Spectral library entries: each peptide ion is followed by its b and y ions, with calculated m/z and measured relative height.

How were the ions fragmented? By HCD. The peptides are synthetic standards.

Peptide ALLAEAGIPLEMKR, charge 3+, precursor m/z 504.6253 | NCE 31
175.119 ... 406 [y1+]; 185.128 ... 4397 [b2+]
217.631 ... 22 [y3++]; 298.213 ... 1025 [b3+]
303.214 ... 102 [y2+]; 338.694 ... 46 [y5++]
369.250 ... 166 [b4+]; 387.221 ... 3862 [y6++]
434.254 ... 380 [y3+]; 443.763 ... 181 [y7++]
472.273 ... 489 [y8++]; 498.292 ... 81 [b5+]
507.792 ... 1167 [y9++]; 563.297 ... 1020 [y4+]
572.313 ... 1014 [y10++]; 607.832 ... 1620 [y11++]
626.351 ... 117 [b7+]; 664.374 ... 1284 [y12++]
676.381 ... 444 [y5+]; 720.916 ... 46 [y13++]
773.434 ... 9999 [y6+]; 886.518 ... 292 [y7+]
943.539 ... 1052 [y8+]; 1014.576 ... 753 [y9+]
1143.619 ... 293 [y10+]; 1214.656 ... 93 [y11+]

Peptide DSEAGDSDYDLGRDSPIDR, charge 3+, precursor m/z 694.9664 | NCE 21
175.119 ... 238 [y1+]; 203.066 ... 1252 [b2+]
332.109 ... 2095 [b3+]; 403.146 ... 1737 [b4+]
458.236 ... 306 [y8++]; 460.167 ... 330 [b5+]
514.778 ... 266 [y9++]; 572.291 ... 490 [y10++]
653.823 ... 365 [y11++]; 711.336 ... 810 [y12++]
754.852 ... 2256 [y13++]; 812.366 ... 1927 [y14++]
840.877 ... 9999 [y15++]; 876.395 ... 7060 [y16++]
940.917 ... 1451 [y17++]

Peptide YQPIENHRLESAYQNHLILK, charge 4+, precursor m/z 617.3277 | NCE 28
147.113 ... 274 [y1+]; 260.197 ... 339 [y2+]
292.129 ... 2221 [b2+]; 373.281 ... 185 [y3+]
486.365 ... 112 [y4+]; 514.798 ... 88 [y8++]
550.317 ... 33 [y9++]; 593.833 ... 84 [y10++]
612.667 ... 89 [y15+++]; 623.424 ... 109 [y5+]
655.682 ... 199 [y16+++]; 693.376 ... 336 [y17+++]
719.857 ... 126 [b12++]; 725.727 ... 9999 [y18+++]
737.467 ... 170 [y6+]; 792.946 ... 80 [y13++]
861.476 ... 114 [y14++]; 865.525 ... 136 [y7+]
918.497 ... 297 [y15++]; 983.019 ... 798 [y16++]
1028.589 ... 85 [y8+]; 1039.561 ... 200 [y17++]
1186.658 ... 85 [y10+]

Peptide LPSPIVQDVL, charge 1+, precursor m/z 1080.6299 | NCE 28
132.102 ... 58 [y1+]; 211.144 ... 1896 [b2+]
231.170 ... 62 [y2+]; 298.176 ... 1860 [b3+]
395.229 ... 4091 [b4+]; 474.256 ... 1208 [y4+]
508.313 ... 6044 [b5+]; 573.324 ... 844 [y5+]
607.381 ... 8647 [b6+]; 735.440 ... 4709 [b7+]
783.461 ... 7861 [y7+]; 850.467 ... 9999 [b8+]
870.493 ... 1402 [y8+]; 949.535 ... 9106 [b9+]
967.546 ... 2575 [y9+]

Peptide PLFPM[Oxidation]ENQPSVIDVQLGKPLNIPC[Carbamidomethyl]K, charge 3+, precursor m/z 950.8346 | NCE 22
147.113 ... 297 [y1+]; 211.144 ... 7065 [b2+]
358.213 ... 9999 [b3+]; 404.196 ... 7670 [y3+]
455.265 ... 593 [b4+]; 513.792 ... 433 [y9++]
517.280 ... 496 [y4+]; 602.301 ... 428 [b5+]
634.363 ... 704 [y11++]; 683.897 ... 1257 [y12++]
731.343 ... 737 [b6+]; 741.411 ... 547 [y13++]
797.953 ... 387 [y14++]; 841.460 ... 3349 [y7+]
845.386 ... 481 [b7+]; 939.529 ... 2071 [y17++]
969.555 ... 482 [y8+]; 973.445 ... 2228 [b8+]
1026.576 ... 2312 [y9+]; 1125.102 ... 583 [y20++]
1198.619 ... 387 [y21++]; 1224.154 ... 964 [b22++]
1247.146 ... 4138 [y22++]; 1256.598 ... 535 [b11+]
1484.709 ... 427 [b13+]

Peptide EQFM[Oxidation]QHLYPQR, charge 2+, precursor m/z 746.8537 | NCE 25
175.119 ... 1211 [y1+]; 258.108 ... 458 [b2+]
400.230 ... 9999 [y3+]; 563.294 ... 5595 [y4+]
618.303 ... 2541 [y9++]; 676.378 ... 2783 [y5+]
682.332 ... 466 [y10++]; 813.437 ... 2905 [y6+]
817.330 ... 1127 [b6+]; 930.414 ... 2477 [b7+]
941.495 ... 1149 [y7+]; 1093.477 ... 4262 [b8+]
1235.599 ... 500 [y9+]

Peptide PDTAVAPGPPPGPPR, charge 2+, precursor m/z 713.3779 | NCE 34
175.119 ... 2524 [y1+]; 213.087 ... 1628 [b2+]
314.135 ... 2284 [b3+]; 359.206 ... 450 [y7++]
385.172 ... 2732 [b4+]; 484.240 ... 1372 [b5+]
555.277 ... 766 [b6+]; 717.404 ... 980 [y7+]
774.426 ... 578 [y8+]; 871.478 ... 9999 [y9+]
942.516 ... 3833 [y10+]; 1041.584 ... 1141 [y11+]

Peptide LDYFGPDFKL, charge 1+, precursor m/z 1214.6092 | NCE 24
407.265 ... 1185 [y3+]; 539.250 ... 850 [b4+]
619.345 ... 3330 [y5+]; 676.366 ... 6000 [y6+]
808.351 ... 5136 [b7+]; 823.435 ... 2690 [y7+]
955.420 ... 3833 [b8+]; 986.498 ... 9999 [y8+]
1083.515 ... 5912 [b9+]; 1101.525 ... 853 [y9+]

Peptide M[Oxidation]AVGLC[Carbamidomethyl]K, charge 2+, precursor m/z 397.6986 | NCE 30
147.113 ... 5859 [y1+]; 219.080 ... 3125 [b2+]
288.662 ... 536 [y5++]; 307.143 ... 7778 [y2+]
318.148 ... 1974 [b3+]; 420.228 ... 1680 [y3+]
477.249 ... 9999 [y4+]; 488.254 ... 209 [b5+]
576.317 ... 6127 [y5+]; 647.354 ... 3213 [y6+]

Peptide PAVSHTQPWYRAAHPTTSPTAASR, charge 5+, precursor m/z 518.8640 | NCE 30
169.097 ... 2702 [b2+]; 175.119 ... 1267 [y1+]
246.632 ... 614 [b5++]; 253.140 ... 319 [y5++]
262.151 ... 1282 [y2+]; 268.166 ... 1169 [b3+]
297.156 ... 1089 [b6++]; 301.666 ... 6733 [y6++]
333.188 ... 4128 [y3+]; 345.182 ... 437 [y7++]
361.185 ... 1460 [b7++]; 404.225 ... 8647 [y4+]
446.230 ... 1160 [y9++]; 489.249 ... 2517 [b13+++]
492.257 ... 959 [b5+]; 494.757 ... 1387 [y10++]
505.273 ... 7011 [y5+]; 534.936 ... 2993 [b14+++]
593.304 ... 1416 [b6+]; 600.969 ... 1174 [b16+++]
602.326 ... 9999 [y6+]; 663.662 ... 1055 [b18+++]
689.358 ... 2499 [y7+]; 697.852 ... 882 [b12++]
721.363 ... 2379 [b7+]; 733.370 ... 3127 [b13++]
753.375 ... 789 [b21+++]; 790.405 ... 4194 [y8+]
801.900 ... 3596 [b14++]

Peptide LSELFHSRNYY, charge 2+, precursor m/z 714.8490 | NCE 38
182.081 ... 2876 [y1+]; 201.123 ... 3447 [b2+]
330.166 ... 4304 [b3+]; 345.145 ... 731 [y2+]
420.193 ... 2402 [y6++]; 443.250 ... 638 [b4+]
493.728 ... 652 [y7++]; 542.780 ... 505 [b9++]
614.791 ... 439 [y9++]; 615.289 ... 1786 [y4+]
658.307 ... 937 [y10++]; 702.321 ... 9140 [y5+]
839.379 ... 9999 [y6+]; 986.448 ... 8896 [y7+]
1099.532 ... 3230 [y8+]; 1228.575 ... 1555 [y9+]
1315.607 ... 1431 [y10+]

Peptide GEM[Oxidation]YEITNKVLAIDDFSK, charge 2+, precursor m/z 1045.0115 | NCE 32
147.113 ... 3313 [y1+]; 187.071 ... 2768 [b2+]
234.145 ... 9047 [y2+]; 334.107 ... 9999 [b3+]
381.213 ... 7231 [y3+]; 496.240 ... 6874 [y4+]
497.170 ... 2046 [b4+]; 611.267 ... 9301 [y5+]
626.213 ... 4997 [b5+]; 647.821 ... 162 [b11++]
675.867 ... 401 [y12++]; 683.340 ... 364 [b12++]
724.351 ... 5239 [y6+]; 732.409 ... 752 [y13++]
739.297 ... 1811 [b6+]; 795.388 ... 8583 [y7+]
796.930 ... 863 [y14++]; 840.344 ... 712 [b7+]
878.462 ... 993 [y15++]; 908.472 ... 7812 [y8+]
951.979 ... 1023 [y16++]; 954.387 ... 269 [b8+]
1007.541 ... 5444 [y9+]; 1016.501 ... 220 [y17++]
1082.482 ... 644 [b9+]; 1135.636 ... 2702 [y10+]
1181.551 ... 1720 [b10+]; 1249.679 ... 3459 [y11+]
1294.635 ... 1355 [b11+]; 1350.726 ... 7001 [y12+]
1365.672 ... 1003 [b12+]; 1463.810 ... 2920 [y13+]
1478.756 ... 349 [b13+]; 1592.853 ... 1410 [y14+]
1708.810 ... 340 [b15+]; 1755.916 ... 606 [y15+]